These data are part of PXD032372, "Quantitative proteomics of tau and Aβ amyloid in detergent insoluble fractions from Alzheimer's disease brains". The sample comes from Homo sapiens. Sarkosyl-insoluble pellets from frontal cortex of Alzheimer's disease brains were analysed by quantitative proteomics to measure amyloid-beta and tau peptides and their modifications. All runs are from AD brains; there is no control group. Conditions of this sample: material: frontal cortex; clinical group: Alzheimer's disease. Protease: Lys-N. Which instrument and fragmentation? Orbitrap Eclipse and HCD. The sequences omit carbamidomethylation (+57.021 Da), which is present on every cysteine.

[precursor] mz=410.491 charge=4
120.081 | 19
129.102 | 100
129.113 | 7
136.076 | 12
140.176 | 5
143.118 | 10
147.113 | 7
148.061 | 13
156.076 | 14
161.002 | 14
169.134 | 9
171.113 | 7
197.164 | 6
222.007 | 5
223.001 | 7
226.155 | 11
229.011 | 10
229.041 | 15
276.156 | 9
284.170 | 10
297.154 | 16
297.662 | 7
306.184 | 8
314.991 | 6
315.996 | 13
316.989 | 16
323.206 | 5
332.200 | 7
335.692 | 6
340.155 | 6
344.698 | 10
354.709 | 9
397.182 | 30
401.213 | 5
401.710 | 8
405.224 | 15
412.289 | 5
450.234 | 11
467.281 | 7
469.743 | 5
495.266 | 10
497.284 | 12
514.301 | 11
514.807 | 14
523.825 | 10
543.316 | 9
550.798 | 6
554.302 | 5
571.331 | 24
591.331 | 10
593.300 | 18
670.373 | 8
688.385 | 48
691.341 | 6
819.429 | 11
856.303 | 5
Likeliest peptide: KRTQPPPKLPVGPSH (very high)
Formula: C74H123N23O19
Theoretical neutral mass: 1637.9366 Da
Explained intensity: 31%
Cleavages seen: 8 of 14
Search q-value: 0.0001
Order not fixed by the main ion series: K1-Q4, P7-K8, P10-V11, P13-S14
Annotation:
129.113  imm(R)
156.076  y1
297.154  y6++
306.184  b5++
323.206  internal PPK
340.155  y3
344.698  y7-H2O++
354.709  b6++
397.182  y4
467.281  b8++
497.284  b4-NH3
514.301  b4
523.825  b9++
593.300  y6
688.385  y7-H2O